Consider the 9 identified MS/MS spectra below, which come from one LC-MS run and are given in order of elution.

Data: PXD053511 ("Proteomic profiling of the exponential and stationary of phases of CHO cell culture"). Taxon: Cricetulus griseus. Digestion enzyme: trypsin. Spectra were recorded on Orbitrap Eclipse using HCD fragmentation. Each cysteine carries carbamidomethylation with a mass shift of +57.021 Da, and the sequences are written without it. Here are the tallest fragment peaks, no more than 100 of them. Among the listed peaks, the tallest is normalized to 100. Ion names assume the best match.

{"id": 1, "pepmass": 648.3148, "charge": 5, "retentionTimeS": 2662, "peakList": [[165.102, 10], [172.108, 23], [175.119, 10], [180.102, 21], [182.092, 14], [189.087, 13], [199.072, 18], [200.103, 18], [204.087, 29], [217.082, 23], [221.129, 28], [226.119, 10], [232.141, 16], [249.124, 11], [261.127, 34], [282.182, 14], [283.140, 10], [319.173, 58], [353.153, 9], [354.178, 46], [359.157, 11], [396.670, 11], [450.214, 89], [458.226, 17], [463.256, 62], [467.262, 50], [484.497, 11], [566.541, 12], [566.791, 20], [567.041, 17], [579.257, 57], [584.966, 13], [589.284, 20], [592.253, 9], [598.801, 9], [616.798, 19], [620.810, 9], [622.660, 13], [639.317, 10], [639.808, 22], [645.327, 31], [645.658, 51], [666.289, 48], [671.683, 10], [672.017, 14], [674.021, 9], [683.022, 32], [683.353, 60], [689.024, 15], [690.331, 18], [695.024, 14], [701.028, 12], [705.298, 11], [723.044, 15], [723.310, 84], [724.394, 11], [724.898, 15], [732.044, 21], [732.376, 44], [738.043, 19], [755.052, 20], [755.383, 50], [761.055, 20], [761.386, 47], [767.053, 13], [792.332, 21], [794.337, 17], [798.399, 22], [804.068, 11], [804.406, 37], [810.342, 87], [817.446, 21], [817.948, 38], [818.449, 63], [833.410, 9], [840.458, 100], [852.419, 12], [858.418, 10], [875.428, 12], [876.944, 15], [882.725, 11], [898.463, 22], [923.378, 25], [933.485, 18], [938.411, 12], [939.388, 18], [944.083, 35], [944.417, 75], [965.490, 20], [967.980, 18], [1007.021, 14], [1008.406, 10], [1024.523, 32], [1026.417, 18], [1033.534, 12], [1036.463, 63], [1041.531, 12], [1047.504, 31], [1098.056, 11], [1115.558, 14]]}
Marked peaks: 175.119 is y1 +R | 232.141 is y2 +G | 319.173 is y3 +S | 450.214 is y4 +M | 579.257 is y5 +E | 666.289 is y6 +S | 723.310 is y7 +G | 810.342 is y8 +S | 939.388 is y9 +E | 1026.417 is y10 +S | 200.103 is b2 +QA | 566.791 is b10++ | 689.024 is b19+++ | 738.043 is b20+++ +F | 767.053 is b21+++ +S | 705.298 is y7-H2O | 353.153 is y7-H2O++ | 792.332 is y8-H2O | 396.670 is y8-H2O++ | 1008.406 is y10-H2O | 182.092 is b2-H2O | 858.418 is b8-NH3 | 1115.558 is b10-NH3 | 967.980 is b18-NH3++ | 1024.523 is b19-NH3++ | 1098.056 is b20-NH3++ | 172.108 is a2
Likeliest peptide: QAPQVHVDKEVAHRPGSDLFSESGSEMSGR [90%]

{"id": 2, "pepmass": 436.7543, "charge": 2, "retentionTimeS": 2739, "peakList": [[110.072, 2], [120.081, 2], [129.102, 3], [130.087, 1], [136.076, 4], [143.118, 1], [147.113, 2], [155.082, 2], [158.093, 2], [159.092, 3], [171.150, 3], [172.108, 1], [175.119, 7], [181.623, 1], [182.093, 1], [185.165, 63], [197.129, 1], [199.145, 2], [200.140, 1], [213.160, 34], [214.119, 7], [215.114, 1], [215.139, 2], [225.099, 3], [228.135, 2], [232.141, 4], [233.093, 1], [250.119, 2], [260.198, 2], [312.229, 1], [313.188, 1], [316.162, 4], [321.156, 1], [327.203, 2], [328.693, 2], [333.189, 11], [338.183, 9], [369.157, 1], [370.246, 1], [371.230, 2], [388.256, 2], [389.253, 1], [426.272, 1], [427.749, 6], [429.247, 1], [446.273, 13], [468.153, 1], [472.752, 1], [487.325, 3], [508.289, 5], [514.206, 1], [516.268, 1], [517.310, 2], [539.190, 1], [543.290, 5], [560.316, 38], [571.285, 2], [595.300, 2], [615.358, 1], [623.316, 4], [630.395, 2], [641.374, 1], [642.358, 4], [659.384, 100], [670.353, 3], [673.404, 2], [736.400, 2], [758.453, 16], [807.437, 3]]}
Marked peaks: 147.113 is y1 +K | 260.198 is y2 +L | 388.256 is y3 +Q | 487.325 is y4 +V | 673.404 is y5 +W | 129.102 is y1-H2O | 130.087 is y1-NH3 | 370.246 is y3-H2O | 371.230 is y3-NH3 | 328.693 is y5-NH3++ | 182.093 is b2-H2O | 369.157 is b3-NH3 | 595.300 is b5-H2O | 172.108 is a2 | 427.749 is p-H2O++ | 159.092 is W immonium
Likeliest peptide: QAWVQLK [90%]
Apparently also in the isolation window: IVVNLTGR/2 at m/z 436.27, with 175.119 is y1 | 213.160 is b2 | 232.141 is y2 | 312.229 is b3 | 333.189 is y3 | 426.272 is b4 | 446.273 is y4 | 560.316 is y5 | 659.384 is y6 | 758.453 is y7

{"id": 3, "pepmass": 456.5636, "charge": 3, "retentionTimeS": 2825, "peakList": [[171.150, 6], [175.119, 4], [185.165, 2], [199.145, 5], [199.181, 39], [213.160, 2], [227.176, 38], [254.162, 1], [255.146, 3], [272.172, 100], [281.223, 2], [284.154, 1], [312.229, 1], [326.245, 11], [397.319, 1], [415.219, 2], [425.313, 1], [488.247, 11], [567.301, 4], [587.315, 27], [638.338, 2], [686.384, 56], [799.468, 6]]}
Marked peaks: 175.119 is y1 +R | 567.301 is y5 | 284.154 is y5++ | 638.338 is y6 +A
Likeliest peptide: LDMGEALAPASHR [90%]
Apparently also in the isolation window: LLVVTDPR/2 at m/z 456.78, with 227.176 is b2 | 272.172 is y2 | 326.245 is b3 | 425.313 is b4 | 488.247 is y4 | 587.315 is y5 | 686.384 is y6 | 799.468 is y7

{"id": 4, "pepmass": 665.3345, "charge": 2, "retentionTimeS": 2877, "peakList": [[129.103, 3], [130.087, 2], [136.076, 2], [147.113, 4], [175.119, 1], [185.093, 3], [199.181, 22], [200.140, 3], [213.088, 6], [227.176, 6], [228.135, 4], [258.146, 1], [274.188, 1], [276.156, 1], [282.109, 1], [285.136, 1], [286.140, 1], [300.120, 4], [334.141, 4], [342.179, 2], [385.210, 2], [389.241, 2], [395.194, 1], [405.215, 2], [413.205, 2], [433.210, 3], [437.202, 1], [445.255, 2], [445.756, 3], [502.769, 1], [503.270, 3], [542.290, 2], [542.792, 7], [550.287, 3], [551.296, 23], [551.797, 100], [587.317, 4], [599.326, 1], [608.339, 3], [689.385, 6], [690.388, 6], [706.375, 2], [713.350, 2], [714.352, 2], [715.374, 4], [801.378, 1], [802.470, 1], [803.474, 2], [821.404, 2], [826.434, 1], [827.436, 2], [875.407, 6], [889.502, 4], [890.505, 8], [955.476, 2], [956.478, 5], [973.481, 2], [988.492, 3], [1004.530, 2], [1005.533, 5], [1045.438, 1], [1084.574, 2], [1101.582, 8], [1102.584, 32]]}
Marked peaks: 175.119 is y1 +R | 274.188 is y2 +V | 587.317 is y5 +PSE | 715.374 is y7 +GA | 875.407 is y8 +C | 988.492 is y9 +L | 228.135 is b2 +NL | 342.179 is b3 +N | 200.140 is a2
Likeliest peptide: NLNLCGAPSEVR [90%]
Apparently also in the isolation window: LIPDSIGKDIEK/2 at m/z 664.38, with 147.113 is y1 | 227.176 is b2 | 276.156 is y2 | 389.241 is y3 | 689.385 is y6 | 802.470 is y7 | 889.502 is y8 | 1004.530 is y9 | 1101.582 is y10

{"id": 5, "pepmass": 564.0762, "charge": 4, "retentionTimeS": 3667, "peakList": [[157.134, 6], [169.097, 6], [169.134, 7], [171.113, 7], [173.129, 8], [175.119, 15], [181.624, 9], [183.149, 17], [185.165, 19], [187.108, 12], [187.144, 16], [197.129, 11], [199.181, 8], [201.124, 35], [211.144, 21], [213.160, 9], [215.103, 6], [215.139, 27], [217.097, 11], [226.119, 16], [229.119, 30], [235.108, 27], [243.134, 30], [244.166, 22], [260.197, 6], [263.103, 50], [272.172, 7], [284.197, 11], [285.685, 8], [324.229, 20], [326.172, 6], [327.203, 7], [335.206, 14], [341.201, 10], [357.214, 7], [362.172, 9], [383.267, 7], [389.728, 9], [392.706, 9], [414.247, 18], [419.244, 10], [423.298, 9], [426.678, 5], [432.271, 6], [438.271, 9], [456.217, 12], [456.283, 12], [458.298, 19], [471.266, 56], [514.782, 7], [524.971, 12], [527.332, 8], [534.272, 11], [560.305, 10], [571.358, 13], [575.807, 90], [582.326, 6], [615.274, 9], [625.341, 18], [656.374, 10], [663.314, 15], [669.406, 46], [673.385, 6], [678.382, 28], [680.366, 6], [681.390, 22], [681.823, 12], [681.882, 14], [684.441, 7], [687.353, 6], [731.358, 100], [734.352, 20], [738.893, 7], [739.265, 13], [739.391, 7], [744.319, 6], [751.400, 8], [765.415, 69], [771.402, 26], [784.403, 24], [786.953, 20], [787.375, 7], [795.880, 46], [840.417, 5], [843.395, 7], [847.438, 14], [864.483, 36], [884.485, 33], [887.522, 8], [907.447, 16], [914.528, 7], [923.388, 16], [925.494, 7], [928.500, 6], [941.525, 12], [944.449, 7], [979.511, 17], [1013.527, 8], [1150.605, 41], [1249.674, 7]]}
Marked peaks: 244.166 is y2 +PK | 925.494 is y8 | 1150.605 is y10 +PQ | 575.807 is y10++ | 1249.674 is y11 +V | 625.341 is y11++ | 681.882 is y12++ +I | 786.953 is y14++ +PL | 524.971 is y14+++ | 215.103 is b2 +VD | 456.283 is b4 +KL | 681.390 is b6 +PQ | 341.201 is b6++ | 389.728 is b7++ +P | 326.172 is b3-NH3 | 438.271 is b4-H2O | 187.108 is a2
Likeliest peptide: VDKLPQPLIVPQCHTVLAPK [90%]

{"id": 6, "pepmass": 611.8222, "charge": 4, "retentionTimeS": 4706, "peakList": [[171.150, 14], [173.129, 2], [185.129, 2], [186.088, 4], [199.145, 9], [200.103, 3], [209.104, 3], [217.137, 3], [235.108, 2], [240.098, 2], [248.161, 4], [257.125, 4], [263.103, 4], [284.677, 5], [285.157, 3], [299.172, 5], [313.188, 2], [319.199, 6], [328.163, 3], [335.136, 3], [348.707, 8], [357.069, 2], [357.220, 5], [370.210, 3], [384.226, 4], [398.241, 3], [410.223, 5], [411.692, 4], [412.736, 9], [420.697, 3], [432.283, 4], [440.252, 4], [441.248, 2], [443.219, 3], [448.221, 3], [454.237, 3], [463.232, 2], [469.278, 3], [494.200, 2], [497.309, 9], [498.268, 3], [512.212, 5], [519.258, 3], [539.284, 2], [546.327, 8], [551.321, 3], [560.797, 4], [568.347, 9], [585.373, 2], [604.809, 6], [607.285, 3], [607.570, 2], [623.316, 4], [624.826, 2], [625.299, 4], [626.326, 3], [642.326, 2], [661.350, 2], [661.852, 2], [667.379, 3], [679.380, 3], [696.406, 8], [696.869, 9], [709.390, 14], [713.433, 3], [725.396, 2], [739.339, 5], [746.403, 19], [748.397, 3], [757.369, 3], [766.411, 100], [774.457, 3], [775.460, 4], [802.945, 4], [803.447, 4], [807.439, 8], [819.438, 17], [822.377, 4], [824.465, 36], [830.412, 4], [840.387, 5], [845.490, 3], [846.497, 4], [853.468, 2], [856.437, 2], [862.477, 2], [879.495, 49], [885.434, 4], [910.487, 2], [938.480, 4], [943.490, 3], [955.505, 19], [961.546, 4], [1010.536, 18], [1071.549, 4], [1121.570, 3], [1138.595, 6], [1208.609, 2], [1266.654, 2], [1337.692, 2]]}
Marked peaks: 539.284 is y4 | 830.412 is y6 +YQ | 943.490 is y7 +L | 1071.549 is y8 +Q | 1208.609 is y9 +H | 604.809 is y9++ | 661.350 is y10++ +L | 696.869 is y11++ +A | 746.403 is y12++ +V | 802.945 is y13++ +L | 853.468 is y14++ +T | 910.487 is y15++ +N | 209.104 is b2 +AH | 512.212 is b5 +TDS | 625.299 is b6 +L | 739.339 is b7 +N | 840.387 is b8 +T | 420.697 is b8++ | 494.200 is b5-H2O | 607.285 is b6-H2O | 822.377 is b8-H2O | 411.692 is b8-H2O++ | 607.570 is p-NH3++++ | 661.852 is y10++ iso1 | 803.447 is y13++ iso1
Likeliest peptide: AHTDSLNTLVALHQLYQYTQK [99%]
Apparently also in the isolation window: VVGQLAQQMIGYNLATK/3 at m/z 612.00, with 199.145 is b2 | 248.161 is y2 | 319.199 is y3 | 384.226 is b4 | 432.283 is y4 | 497.309 is b5 | 546.327 is y5 | 568.347 is b6 | 696.406 is b7 | 709.390 is y6 | 766.411 is y7 | 824.465 is b8 | 879.495 is y8 | 955.505 is b9 | 1010.536 is y9 | 1138.595 is y10 | 1266.654 is y11 | 1337.692 is y12

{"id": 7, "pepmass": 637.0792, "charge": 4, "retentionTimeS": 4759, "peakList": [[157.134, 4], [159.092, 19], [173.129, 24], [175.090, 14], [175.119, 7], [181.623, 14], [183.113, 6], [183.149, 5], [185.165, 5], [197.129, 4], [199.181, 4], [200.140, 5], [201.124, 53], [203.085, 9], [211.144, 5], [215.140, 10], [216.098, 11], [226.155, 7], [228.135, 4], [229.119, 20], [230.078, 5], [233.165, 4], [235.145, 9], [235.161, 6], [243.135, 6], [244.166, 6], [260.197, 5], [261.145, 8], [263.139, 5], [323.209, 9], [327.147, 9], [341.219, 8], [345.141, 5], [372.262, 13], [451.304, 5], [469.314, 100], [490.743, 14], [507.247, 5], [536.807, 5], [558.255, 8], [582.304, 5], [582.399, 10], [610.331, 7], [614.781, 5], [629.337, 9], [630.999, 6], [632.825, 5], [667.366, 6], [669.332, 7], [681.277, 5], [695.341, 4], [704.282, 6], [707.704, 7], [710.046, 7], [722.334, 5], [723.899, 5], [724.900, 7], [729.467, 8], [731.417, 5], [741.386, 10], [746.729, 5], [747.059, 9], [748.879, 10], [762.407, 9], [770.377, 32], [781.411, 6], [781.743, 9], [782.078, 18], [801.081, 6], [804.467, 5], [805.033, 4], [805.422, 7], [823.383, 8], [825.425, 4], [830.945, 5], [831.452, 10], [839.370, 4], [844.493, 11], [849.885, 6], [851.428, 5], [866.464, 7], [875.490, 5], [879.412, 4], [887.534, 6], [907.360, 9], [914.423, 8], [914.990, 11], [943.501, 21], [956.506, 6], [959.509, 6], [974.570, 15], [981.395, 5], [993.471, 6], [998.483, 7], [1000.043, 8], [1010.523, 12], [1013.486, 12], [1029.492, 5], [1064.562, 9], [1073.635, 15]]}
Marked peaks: 260.197 is y2 +LK | 762.407 is y6 | 875.490 is y7 +L | 723.899 is y12++ | 781.411 is y13++ +D | 830.945 is y14++ +V | 866.464 is y15++ +A | 914.990 is y16++ +P | 610.331 is y16+++ | 943.501 is y17++ +G | 629.337 is y17+++ | 1000.043 is y18++ +L | 1064.562 is y19++ +E | 710.046 is y19+++ | 781.743 is y21+++ +SQ | 805.422 is y22+++ +A | 203.085 is b2 +MA | 1013.486 is b19-H2O++ | 175.090 is a2 | 632.825 is p-NH3++++ | 782.078 is y21+++ iso1
Likeliest peptide: MASQELGPAVDKDKEALMEEILK [99%]

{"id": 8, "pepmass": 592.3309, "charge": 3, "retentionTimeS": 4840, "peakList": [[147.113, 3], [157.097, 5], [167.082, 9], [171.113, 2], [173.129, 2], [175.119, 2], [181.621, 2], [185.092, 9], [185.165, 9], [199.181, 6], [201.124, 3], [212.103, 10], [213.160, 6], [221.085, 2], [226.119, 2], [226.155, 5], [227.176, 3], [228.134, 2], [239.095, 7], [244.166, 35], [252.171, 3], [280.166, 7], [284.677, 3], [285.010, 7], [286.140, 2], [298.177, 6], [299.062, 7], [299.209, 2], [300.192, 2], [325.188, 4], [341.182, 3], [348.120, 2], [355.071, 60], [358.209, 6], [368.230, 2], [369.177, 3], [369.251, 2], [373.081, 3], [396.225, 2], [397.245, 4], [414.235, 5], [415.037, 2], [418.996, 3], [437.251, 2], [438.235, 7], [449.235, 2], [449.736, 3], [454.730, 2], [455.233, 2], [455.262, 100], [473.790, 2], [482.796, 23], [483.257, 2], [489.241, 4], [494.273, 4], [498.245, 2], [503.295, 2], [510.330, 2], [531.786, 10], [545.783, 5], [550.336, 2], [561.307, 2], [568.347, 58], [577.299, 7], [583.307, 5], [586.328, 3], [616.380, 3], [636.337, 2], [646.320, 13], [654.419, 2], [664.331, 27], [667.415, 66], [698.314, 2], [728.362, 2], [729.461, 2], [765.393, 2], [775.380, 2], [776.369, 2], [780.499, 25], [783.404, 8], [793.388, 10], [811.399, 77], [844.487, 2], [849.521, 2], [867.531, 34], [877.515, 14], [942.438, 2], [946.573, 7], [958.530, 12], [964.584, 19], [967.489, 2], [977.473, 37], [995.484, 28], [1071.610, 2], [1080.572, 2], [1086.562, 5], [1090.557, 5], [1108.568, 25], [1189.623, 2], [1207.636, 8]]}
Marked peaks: 147.113 is y1 +K | 244.166 is y2 +P | 358.209 is y3 +N | 455.262 is y4 +P | 228.134 is y4++ | 568.347 is y5 +L | 284.677 is y5++ | 667.415 is y6 +V | 780.499 is y7 +L | 867.531 is y8 +S | 964.584 is y9 +P | 482.796 is y9++ | 299.209 is b3 +KGI | 414.235 is b4 +D | 577.299 is b5 +Y | 664.331 is b6 +S | 811.399 is b7 +F | 454.730 is b8++ +P | 995.484 is b9 +S | 498.245 is b9++ | 1108.568 is b10 +L | 1207.636 is b11 +V | 226.155 is y2-H2O | 341.182 is y3-NH3 | 437.251 is y4-H2O | 438.235 is y4-NH3 | 849.521 is y8-H2O | 946.573 is y9-H2O | 473.790 is y9-H2O++ | 396.225 is b4-H2O | 646.320 is b6-H2O | 793.388 is b7-H2O | 977.473 is b9-H2O | 489.241 is b9-H2O++ | 1090.557 is b10-H2O | 545.783 is b10-H2O++ | 1189.623 is b11-H2O | 636.337 is a6 | 783.404 is a7 | 967.489 is a9 | 1080.572 is a10 | 586.328 is p-H2O+++ | 157.097 is internal-PS-CO | 167.082 is internal-PS-H2O | 171.113 is internal-GI | 173.129 is internal-SL-CO | 185.092 is internal-PS | 185.165 is internal-LV-CO | 201.124 is internal-SL | 212.103 is internal-PN | 213.160 is internal-LV | 280.166 is internal-PSL-H2O | 286.140 is internal-GID | 298.177 is internal-PSL | 300.192 is internal-SLV | 325.188 is internal-LPN | 397.245 is internal-PSLV | 510.330 is internal-PSLVL | 455.233 is b8++ iso1
Likeliest peptide: KGIDYSFPSLVLPNPK [99%]

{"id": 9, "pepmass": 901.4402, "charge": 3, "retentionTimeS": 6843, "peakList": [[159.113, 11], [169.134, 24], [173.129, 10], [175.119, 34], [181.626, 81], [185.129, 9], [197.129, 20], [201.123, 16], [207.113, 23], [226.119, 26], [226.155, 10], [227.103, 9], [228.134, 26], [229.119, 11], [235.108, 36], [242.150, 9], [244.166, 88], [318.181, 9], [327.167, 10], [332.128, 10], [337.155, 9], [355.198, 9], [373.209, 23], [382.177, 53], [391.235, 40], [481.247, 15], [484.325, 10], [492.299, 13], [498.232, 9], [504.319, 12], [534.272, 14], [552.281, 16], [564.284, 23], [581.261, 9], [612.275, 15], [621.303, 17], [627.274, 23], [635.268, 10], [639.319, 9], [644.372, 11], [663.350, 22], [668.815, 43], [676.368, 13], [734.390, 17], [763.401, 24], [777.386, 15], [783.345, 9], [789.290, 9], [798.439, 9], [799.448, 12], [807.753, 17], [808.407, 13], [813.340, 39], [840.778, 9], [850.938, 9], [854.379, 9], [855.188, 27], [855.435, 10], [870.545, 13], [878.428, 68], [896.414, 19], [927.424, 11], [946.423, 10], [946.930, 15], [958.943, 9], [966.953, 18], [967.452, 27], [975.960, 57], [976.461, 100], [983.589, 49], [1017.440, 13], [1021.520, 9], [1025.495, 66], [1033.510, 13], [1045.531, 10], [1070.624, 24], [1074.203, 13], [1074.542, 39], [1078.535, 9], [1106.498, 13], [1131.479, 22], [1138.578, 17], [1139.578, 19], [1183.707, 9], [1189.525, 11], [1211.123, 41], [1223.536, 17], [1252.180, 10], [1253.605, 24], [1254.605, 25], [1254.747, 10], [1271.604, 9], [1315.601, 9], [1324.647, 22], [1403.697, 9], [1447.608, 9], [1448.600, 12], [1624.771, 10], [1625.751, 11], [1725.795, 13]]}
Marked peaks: 244.166 is y2 +PK | 391.235 is y3 +F | 504.319 is y4 +I | 676.368 is y6 +GD | 763.401 is y7 +S | 878.428 is y8 +D | 1025.495 is y9 +F | 1138.578 is y10 +L | 1253.605 is y11 +D | 1324.647 is y12 +A | 1624.771 is y15 +GNE | 1725.795 is y16 +T | 927.424 is y17++ +Q | 975.960 is y18++ +P | 235.108 is b2 +SF | 382.177 is b3 +F | 481.247 is b4 +V | 552.281 is b5 +A | 639.319 is b6 +S | 226.155 is y2-H2O | 966.953 is y18-H2O++ | 967.452 is y18-NH3++ | 534.272 is b5-H2O | 621.303 is b6-H2O | 734.390 is b7-H2O | 207.113 is a2 | 318.181 is internal-FVA | 327.167 is internal-PQT | 498.232 is internal-PQTGN | 627.274 is internal-PQTGNE | 976.461 is y18++ iso1 | 1139.578 is y10 iso1 | 1254.605 is y11 iso1
Likeliest peptide: SFFVASLPQTGNEADLFDSGDIFPK [99%]